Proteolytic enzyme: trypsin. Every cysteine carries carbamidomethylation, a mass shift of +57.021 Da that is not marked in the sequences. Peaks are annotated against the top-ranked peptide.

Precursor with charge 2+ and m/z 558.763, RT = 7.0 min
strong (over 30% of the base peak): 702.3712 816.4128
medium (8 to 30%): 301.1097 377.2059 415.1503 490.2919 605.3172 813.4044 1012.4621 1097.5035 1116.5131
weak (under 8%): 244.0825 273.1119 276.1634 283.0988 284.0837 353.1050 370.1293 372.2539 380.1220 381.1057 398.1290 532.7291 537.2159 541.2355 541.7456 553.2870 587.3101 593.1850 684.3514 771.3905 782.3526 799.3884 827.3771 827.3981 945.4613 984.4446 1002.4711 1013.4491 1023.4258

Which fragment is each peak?
273.1119 = a3, 276.1634 = y2, 283.0988 = b3-H2O, 284.0837 = b3-NH3, 301.1097 = b3, 377.2059 = y3, 398.1290 = b4-NH3, 415.1503 = b4, 490.2919 = y4, 587.3101 = y5-H2O, 605.3172 = y5, 684.3514 = y6-H2O, 702.3712 = y6, 799.3884 = y7-NH3, 816.4128 = y7, 945.4613 = y8, 1002.4711 = y9, 1116.5131 = parent

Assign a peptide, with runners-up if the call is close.
NGENPDLTTR
Conf.: 99%
Alternative assignments: -

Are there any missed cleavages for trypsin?
None were missed.

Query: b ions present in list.
b3 and b4.

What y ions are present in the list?
y2, y3, y4, y5, y6, y7, y8 and y9.

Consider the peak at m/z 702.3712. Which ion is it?
The m/z 702.3712 peak is y6, meaning the last 6 residues (PDLTTR), charge 1+.